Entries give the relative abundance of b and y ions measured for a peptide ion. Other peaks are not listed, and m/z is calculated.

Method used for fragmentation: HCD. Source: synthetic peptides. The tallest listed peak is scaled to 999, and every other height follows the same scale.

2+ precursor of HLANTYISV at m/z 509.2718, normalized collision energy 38
813.425|50 [b7] 700.341|420 [b6] 537.278|739 [b5] 436.230|270 [b4] 322.187|170 [b3] 318.202|20 [y3]
251.150|739 [b2] 205.118|999 [y2] 118.086|410 [y1]

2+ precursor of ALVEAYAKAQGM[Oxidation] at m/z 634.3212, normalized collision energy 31
1102.589|20 [b11] 1083.514|190 [y10] 1045.568|70 [b10] 984.445|589 [y9] 917.509|50 [b9] 855.403|769 [y8]
784.366|689 [y7] 718.377|30 [b7] 647.340|50 [b6] 621.302|569 [y6] 550.265|320 [y5] 542.261|30 [y10 2+]
492.726|10 [y9 2+] 484.277|130 [b5] 428.205|10 [y8 2+] 422.170|110 [y4] 413.239|190 [b4] 392.687|20 [y7 2+]
351.133|70 [y3] 284.197|380 [b3] 223.075|320 [y2] 185.128|999 [b2] 166.053|270 [y1]

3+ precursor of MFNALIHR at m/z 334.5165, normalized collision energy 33
723.426|370 [y6] 609.383|709 [y5] 538.346|559 [y4] 425.262|999 [y3] 312.178|819 [y2] 175.119|809 [y1]